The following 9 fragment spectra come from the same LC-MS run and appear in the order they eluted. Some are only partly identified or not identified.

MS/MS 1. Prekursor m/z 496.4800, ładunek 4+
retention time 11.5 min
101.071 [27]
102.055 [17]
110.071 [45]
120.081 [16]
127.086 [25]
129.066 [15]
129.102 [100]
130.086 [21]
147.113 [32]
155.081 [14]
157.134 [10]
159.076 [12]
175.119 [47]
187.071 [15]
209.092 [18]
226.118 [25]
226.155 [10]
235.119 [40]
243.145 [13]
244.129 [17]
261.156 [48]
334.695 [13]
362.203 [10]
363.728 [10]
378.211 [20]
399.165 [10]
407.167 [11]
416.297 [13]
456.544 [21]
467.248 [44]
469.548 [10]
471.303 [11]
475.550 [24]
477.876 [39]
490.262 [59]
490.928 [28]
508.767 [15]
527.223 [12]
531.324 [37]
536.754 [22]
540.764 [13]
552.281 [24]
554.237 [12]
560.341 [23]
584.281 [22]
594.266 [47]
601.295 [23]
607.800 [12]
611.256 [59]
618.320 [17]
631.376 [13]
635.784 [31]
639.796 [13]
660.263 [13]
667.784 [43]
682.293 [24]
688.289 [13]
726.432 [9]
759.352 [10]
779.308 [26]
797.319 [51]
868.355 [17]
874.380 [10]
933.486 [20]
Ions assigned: [(175.119, "y1"), (416.297, "y3"), (933.486, "y7"), (467.248, "y7 2+"), (540.764, "y8 2+"), (584.281, "y9 2+"), (243.145, "b2"), (688.289, "b6"), (508.767, "y8-CH4SO 2+"), (552.281, "y9-CH4SO 2+"), (639.796, "y10-NH3 2+"), (226.118, "b2-NH3"), (101.071, "Imm-Q"), (102.055, "Imm-E")]
Peptide: NKSNEDQSM(+15.99)GNW(+31.99)QIKR
Probability: 35%
Alternatives: nothing close

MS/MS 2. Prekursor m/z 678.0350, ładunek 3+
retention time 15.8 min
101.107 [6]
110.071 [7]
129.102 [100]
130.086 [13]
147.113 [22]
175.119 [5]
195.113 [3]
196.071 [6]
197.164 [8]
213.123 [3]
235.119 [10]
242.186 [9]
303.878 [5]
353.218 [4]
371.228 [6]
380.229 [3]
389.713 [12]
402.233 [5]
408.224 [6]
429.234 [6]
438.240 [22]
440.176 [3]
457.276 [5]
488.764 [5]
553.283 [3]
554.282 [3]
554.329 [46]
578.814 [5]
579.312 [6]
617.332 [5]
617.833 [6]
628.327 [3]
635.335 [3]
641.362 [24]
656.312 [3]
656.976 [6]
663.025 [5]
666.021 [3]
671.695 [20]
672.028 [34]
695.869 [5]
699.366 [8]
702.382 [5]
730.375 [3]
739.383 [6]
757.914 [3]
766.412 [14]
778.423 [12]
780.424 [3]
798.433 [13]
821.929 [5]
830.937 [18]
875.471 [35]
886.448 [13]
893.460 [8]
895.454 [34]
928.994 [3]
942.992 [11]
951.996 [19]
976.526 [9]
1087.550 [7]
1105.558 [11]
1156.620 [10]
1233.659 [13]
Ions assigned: [(147.113, "y1"), (457.276, "y5"), (554.329, "y6"), (641.362, "y7"), (778.423, "y8"), (389.713, "y8 2+"), (875.471, "y9"), (438.240, "y9 2+"), (976.526, "y10"), (488.764, "y10 2+"), (1105.558, "y11"), (553.283, "y11 2+"), (1233.659, "y12"), (617.332, "y12 2+"), (702.382, "y14 2+"), (766.412, "y16 2+"), (830.937, "y17 2+"), (895.454, "y18 2+"), (951.996, "y19 2+"), (242.186, "b2"), (371.228, "b3"), (628.327, "b6"), (699.366, "b7"), (798.433, "b8"), (1156.620, "b11"), (578.814, "b11 2+"), (695.869, "b13 2+"), (739.383, "b14 2+"), (893.460, "b18 2+"), (942.992, "b19 2+"), (129.102, "y1-H2O"), (130.086, "y1-NH3"), (429.234, "y9-H2O 2+"), (1087.550, "y11-H2O"), (821.929, "y17-H2O 2+"), (886.448, "y18-H2O 2+"), (353.218, "b3-H2O"), (780.424, "b8-H2O"), (730.375, "b14-H2O 2+"), (101.107, "a1"), (671.695, "precursor-H2O 3+"), (672.028, "precursor-NH3 3+"), (195.113, "internal PP"), (235.119, "internal PH"), (408.224, "internal PPGGV"), (110.071, "Imm-H"), (579.312, "b11 2+ M+1"), (617.833, "y12 2+ M+1")]
Peptide: KLEEGAAVKETPHSPPGGVK with an M+1 precursor
Probability: 99%
Alternatives: nothing close
Mods: none; Backbone bonds with an ion: 16 of 19; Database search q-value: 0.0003; Order not fixed by the main ion series: G5-A6, P16-G18

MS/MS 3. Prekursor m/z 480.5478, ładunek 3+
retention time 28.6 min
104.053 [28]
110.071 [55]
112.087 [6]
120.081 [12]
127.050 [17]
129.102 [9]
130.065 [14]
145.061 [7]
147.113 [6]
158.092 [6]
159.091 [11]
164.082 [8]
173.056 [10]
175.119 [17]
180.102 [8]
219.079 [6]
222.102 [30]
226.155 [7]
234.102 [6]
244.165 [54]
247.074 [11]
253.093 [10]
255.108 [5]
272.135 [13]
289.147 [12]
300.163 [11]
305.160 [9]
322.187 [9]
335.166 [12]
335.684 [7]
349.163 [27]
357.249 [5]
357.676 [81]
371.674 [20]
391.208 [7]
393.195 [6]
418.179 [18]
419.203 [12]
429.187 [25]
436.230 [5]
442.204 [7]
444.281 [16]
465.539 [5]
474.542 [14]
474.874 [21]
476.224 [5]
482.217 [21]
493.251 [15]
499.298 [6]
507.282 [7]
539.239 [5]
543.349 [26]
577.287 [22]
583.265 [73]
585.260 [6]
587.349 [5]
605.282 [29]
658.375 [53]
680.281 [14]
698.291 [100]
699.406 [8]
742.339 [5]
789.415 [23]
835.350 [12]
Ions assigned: [(175.119, "y1"), (322.187, "y2"), (482.217, "y3"), (583.265, "y4"), (698.291, "y5"), (835.350, "y6"), (418.179, "y6 2+"), (442.204, "y9 3+"), (272.135, "b2"), (419.203, "b3"), (605.282, "b4"), (742.339, "b5"), (371.674, "b5 2+"), (429.187, "b6 2+"), (158.092, "y1-NH3"), (305.160, "y2-NH3"), (680.281, "y5-H2O"), (255.108, "b2-NH3"), (391.208, "a3"), (577.287, "a4"), (474.542, "precursor-H2O 3+"), (474.874, "precursor-NH3 3+"), (253.093, "internal HD"), (110.071, "Imm-H"), (112.087, "Imm-R-NH3"), (120.081, "Imm-F"), (159.091, "Imm-W")]
Peptide: N(+0.98)RFWHDTC(+57.02)FR
Probability: 99%
Alternatives: nothing close
Mods: deamidation on N1 and carbamidomethylation on C8; Backbone bonds with an ion: 9 of 9; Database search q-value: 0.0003; Order not fixed by the main ion series: none

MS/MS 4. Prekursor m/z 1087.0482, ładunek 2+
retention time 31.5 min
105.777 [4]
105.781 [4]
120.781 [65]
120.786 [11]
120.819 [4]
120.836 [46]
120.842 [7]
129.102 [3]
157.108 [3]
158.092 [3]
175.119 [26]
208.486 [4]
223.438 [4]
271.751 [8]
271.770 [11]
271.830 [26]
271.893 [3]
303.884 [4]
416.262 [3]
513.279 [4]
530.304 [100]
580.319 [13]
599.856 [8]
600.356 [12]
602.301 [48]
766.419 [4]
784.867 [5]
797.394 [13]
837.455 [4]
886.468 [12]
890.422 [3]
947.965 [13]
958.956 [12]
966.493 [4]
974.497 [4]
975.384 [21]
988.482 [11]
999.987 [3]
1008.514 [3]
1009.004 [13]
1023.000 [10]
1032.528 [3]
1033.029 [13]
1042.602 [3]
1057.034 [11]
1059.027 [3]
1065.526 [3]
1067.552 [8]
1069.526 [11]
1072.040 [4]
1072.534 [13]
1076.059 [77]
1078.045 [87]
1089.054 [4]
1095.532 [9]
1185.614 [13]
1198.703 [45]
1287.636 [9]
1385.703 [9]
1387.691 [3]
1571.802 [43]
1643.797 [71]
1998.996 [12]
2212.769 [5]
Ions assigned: [(175.119, "y1"), (416.262, "y3"), (530.304, "y4"), (886.468, "y7"), (1072.534, "y9"), (1185.614, "y10"), (1385.703, "y12"), (1571.802, "y14"), (890.422, "y16 2+"), (958.956, "y17 2+"), (1023.000, "y18 2+"), (602.301, "b5"), (988.482, "b9"), (1287.636, "b12"), (1643.797, "b15"), (1998.996, "b18"), (999.987, "b18 2+"), (157.108, "y1-H2O"), (158.092, "y1-NH3"), (513.279, "y4-NH3"), (1078.045, "precursor-H2O 2+")]
Peptide: KKHADSVAELGEQIDNLQR + a sodium ion in place of a proton (+21.982 Da) (site open)
Probability: 90%
Alternatives: nothing close

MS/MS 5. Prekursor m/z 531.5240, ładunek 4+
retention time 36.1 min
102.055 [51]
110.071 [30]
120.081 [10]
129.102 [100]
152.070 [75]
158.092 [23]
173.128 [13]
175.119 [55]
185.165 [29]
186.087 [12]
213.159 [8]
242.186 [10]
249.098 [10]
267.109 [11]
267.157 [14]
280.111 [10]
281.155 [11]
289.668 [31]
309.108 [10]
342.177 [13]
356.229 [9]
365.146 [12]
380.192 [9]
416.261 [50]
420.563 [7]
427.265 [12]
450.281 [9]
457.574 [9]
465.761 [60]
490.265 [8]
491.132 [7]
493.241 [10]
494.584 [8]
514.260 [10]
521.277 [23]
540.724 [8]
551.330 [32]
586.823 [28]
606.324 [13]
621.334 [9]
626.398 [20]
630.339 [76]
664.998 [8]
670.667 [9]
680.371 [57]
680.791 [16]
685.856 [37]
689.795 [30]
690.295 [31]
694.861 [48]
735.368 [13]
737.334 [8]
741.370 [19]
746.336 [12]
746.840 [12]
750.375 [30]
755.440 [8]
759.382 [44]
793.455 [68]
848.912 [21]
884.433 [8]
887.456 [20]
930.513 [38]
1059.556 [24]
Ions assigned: -
Peptide: no confident match

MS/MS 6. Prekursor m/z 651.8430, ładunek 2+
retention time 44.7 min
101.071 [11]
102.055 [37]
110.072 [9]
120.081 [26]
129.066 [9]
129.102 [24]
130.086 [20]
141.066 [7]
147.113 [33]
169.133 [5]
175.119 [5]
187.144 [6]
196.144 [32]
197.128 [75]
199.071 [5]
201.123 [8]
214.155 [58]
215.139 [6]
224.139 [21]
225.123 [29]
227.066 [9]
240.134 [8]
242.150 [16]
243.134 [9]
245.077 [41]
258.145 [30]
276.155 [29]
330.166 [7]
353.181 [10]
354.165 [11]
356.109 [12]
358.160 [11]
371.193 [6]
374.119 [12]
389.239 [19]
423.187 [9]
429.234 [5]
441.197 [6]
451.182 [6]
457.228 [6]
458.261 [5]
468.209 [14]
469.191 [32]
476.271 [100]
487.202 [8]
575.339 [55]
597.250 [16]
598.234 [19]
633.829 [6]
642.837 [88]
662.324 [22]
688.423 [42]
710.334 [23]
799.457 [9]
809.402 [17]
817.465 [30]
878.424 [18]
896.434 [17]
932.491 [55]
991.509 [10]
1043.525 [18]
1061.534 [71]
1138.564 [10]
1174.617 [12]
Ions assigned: [(147.113, "y1"), (276.155, "y2"), (389.239, "y3"), (476.271, "y4"), (575.339, "y5"), (688.423, "y6"), (817.465, "y7"), (932.491, "y8"), (1061.534, "y9"), (1174.617, "y10"), (242.150, "b2"), (371.193, "b3"), (129.102, "y1-H2O"), (130.086, "y1-NH3"), (258.145, "y2-H2O"), (458.261, "y4-H2O"), (799.457, "y7-H2O"), (1043.525, "y9-H2O"), (224.139, "b2-H2O"), (225.123, "b2-NH3"), (353.181, "b3-H2O"), (354.165, "b3-NH3"), (468.209, "b4-H2O"), (469.191, "b4-NH3"), (597.250, "b5-H2O"), (598.234, "b5-NH3"), (710.334, "b6-H2O"), (809.402, "b7-H2O"), (896.434, "b8-H2O"), (1138.564, "b10-H2O"), (101.071, "a1"), (214.155, "a2"), (642.837, "precursor-H2O 2+"), (201.123, "internal SL"), (215.139, "internal LE-CO"), (227.066, "internal ED-H2O"), (243.134, "internal LE"), (245.077, "internal ED"), (330.166, "internal SLQ(+0.98)"), (356.109, "internal EDE-H2O"), (358.160, "internal LED"), (374.119, "internal EDE"), (429.234, "internal ELVS"), (457.228, "internal DELV"), (487.202, "internal LEDE"), (102.055, "Imm-E")]
Peptide: QLEDELVSLQ(+0.98)K
Probability: 99%
Alternatives: nothing close
Mods: deamidation on Q10; Backbone bonds with an ion: 10 of 10; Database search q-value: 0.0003; Order not fixed by the main ion series: none

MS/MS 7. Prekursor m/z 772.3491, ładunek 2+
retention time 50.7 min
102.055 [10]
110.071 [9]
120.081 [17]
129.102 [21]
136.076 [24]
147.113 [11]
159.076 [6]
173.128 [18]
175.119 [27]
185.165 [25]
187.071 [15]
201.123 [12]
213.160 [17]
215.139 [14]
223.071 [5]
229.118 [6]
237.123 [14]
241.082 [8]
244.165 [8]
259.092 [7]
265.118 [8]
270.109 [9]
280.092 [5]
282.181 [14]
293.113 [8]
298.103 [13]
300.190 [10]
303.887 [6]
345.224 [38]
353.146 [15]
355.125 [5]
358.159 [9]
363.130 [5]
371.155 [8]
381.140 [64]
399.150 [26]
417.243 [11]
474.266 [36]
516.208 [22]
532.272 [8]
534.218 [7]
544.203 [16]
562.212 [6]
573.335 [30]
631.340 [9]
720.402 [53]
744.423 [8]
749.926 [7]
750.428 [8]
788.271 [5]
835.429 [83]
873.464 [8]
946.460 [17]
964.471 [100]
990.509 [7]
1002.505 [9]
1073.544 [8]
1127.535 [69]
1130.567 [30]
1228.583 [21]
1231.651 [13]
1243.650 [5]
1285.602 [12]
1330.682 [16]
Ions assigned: [(175.119, "y1"), (345.224, "y3"), (474.266, "y4"), (573.335, "y5"), (720.402, "y6"), (835.429, "y7"), (964.471, "y8"), (1127.535, "y9"), (1228.583, "y10"), (1285.602, "y11"), (259.092, "b2"), (946.460, "y8-H2O"), (241.082, "b2-H2O"), (298.103, "b3-H2O"), (399.150, "b4-H2O"), (562.212, "b5-H2O"), (102.055, "a1"), (159.076, "internal GT"), (187.071, "internal Q(+0.98)G"), (201.123, "internal VE-CO"), (229.118, "internal VE"), (237.123, "internal TY-CO"), (265.118, "internal TY"), (293.113, "internal YE"), (120.081, "Imm-F"), (136.076, "Imm-Y")]
Peptide: EQ(+0.98)GTYEDFVEGLR
Probability: 98%
Alternatives: nothing close
Mods: deamidation on Q2; Backbone bonds with an ion: 10 of 12; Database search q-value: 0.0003; Order not fixed by the main ion series: E1-Q2, G11-L12

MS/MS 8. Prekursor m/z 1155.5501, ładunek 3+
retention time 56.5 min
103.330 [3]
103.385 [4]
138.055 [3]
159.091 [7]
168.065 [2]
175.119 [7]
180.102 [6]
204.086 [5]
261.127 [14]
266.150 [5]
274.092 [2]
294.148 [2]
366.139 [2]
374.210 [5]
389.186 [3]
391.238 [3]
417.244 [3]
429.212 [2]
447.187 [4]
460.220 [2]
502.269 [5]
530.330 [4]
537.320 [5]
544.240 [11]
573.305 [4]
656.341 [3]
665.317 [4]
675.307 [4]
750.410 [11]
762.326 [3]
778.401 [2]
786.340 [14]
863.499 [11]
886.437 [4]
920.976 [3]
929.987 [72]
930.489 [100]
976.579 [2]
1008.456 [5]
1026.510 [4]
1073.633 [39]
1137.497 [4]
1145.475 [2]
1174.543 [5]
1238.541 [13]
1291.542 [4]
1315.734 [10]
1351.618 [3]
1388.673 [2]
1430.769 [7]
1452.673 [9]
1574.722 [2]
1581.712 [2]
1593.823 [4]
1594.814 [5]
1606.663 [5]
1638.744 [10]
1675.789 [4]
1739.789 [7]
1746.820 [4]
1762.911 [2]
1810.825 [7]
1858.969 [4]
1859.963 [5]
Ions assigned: [(175.119, "y1"), (417.244, "y3"), (530.330, "y4"), (750.410, "y6"), (863.499, "y7"), (976.579, "y8"), (1073.633, "y9"), (537.320, "y9 2+"), (1315.734, "y12"), (1430.769, "y13"), (1593.823, "y14"), (1858.969, "y17"), (929.987, "y17 2+"), (1291.542, "b12"), (1606.663, "b14"), (920.976, "y17-H2O 2+"), (1145.475, "b11-H2O"), (266.150, "internal PPA"), (429.212, "internal PPAY"), (447.187, "internal PAYD"), (544.240, "internal PPAYD"), (159.091, "Imm-W"), (930.489, "y17 2+ M+1"), (1594.814, "y14 M+1"), (1859.963, "y17 M+1")]
Peptide: ISN(+0.98)VGEDSC(+57.02)TVQWEPPAYDGGQPILGYILER
Probability: 60%
Alternatives: ISNVGEDSC(+57.02)TVQ(+0.98)WEPPAYDGGQPILGYILER 10%
The fragments leave the site open.

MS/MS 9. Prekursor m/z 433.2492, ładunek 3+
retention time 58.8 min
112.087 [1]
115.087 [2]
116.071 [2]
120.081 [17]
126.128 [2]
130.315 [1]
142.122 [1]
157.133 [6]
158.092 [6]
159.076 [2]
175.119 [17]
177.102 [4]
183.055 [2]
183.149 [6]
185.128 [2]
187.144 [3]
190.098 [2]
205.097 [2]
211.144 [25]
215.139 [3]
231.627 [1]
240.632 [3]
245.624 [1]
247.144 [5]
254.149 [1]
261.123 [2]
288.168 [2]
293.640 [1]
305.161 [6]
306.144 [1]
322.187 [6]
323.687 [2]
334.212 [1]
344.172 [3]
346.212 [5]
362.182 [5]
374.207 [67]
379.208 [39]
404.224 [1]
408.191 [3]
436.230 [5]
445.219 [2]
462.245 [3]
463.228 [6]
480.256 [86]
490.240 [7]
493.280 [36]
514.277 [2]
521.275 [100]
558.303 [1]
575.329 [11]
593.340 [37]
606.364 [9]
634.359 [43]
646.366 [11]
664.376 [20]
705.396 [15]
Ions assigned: -
Peptide: unidentified

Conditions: The sample analysed here came from Homo sapiens. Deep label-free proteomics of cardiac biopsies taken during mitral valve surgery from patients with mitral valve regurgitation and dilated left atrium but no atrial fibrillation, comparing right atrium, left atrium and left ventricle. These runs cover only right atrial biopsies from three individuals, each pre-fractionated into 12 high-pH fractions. The sample: material: right atrium biopsy; clinical group: mitral valve regurgitation; fraction: 8. The peptides result from digestion with trypsin. Acquisition: HCD on Q Exactive.